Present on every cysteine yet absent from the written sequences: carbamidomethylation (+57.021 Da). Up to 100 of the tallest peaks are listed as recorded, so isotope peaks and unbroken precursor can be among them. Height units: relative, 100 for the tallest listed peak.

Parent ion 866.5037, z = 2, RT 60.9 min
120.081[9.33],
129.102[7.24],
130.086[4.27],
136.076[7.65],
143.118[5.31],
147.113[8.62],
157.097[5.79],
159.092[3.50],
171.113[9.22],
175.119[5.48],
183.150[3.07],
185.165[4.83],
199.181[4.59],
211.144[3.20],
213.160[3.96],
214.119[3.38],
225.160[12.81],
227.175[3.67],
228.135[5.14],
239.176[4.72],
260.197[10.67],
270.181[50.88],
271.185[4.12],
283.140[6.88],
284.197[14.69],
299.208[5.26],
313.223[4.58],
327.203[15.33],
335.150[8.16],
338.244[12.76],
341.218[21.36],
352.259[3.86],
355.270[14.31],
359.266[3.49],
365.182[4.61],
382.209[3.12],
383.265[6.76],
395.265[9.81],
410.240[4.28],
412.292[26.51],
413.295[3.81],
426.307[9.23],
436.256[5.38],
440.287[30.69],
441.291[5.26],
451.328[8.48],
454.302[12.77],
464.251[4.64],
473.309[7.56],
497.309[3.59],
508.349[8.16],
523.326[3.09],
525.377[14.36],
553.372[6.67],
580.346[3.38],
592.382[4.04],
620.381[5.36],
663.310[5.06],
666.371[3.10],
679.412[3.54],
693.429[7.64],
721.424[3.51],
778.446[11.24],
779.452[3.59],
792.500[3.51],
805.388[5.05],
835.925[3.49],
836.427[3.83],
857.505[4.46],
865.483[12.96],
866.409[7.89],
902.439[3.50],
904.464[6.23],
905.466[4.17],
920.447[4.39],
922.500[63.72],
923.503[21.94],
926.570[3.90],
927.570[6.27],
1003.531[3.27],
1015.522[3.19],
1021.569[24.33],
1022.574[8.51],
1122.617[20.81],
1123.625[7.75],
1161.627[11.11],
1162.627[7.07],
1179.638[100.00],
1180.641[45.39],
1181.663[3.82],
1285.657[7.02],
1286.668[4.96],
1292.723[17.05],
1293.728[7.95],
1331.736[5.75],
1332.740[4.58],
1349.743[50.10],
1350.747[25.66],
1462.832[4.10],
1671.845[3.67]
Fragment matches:
y1 +K	147.113
y2 +L	260.197
y3 +V	359.266
y4 +N	473.309
y5 +F	620.381
y6 +T	721.424
y7 +G	778.446
y9 +GS	922.500
y10 +V	1021.569
y11 +T	1122.617
y12 +G	1179.638
y13 +I	1292.723
y14 +G	1349.743
y15 +L	1462.832
b2 +VG	157.097
b3 +L	270.181
b4 +L	383.265
b5 +G	440.287
b6 +I	553.372
y1-NH3	130.086
y12-H2O	1161.627
y14-H2O	1331.736
y14-H2O++	666.371
b7-H2O	592.382
b8-H2O	693.429
b9-H2O	792.500
a2	129.102
a4	355.270
a5	412.292
a6	525.377
parent-H2O++	857.505
int. GL-CO	143.118
int. GL	171.113
int. VL-CO	185.165
int. LL-CO	199.181
int. VL	213.160
int. NV	214.119
int. LL	227.175
int. GIG	228.135
int. GLL	284.197
int. NVL	327.203
int. GLLG	341.218
immonium F	120.081
b3 isotope	271.185
a5 isotope	413.295
b5 isotope	441.291
y7 isotope	779.452
y9 isotope	923.503
y10 isotope	1022.574
y11 isotope	1123.625
y12-H2O isotope	1162.627
y12 isotope	1180.641
y13 isotope	1293.728
y14-H2O isotope	1332.740
y14 isotope	1350.747
Suggested sequence: VGLLGIGTVGSGTFNVLK (prob. 0.99)
Modified residues: none
Chemical formula: C79H134N20O23
Calculated monoisotopic mass: 1730.9931 Da
Mass error: -0.1 ppm
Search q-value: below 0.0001

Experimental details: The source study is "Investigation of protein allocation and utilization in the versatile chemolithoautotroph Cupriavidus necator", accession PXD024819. In terms of species, the sample is from Cupriavidus necator H16. Conditions of this sample: strain: H16 (DSM 428); genome: GCA_000009285.2; material: whole cells; setting: chemostat steady state; medium: minimal medium, ammonium limitation (fructose carbon source); dilution rate: 0.25 per hour. Protease for the digest: trypsin. Instrument: Q Exactive HF (fragmentation by HCD).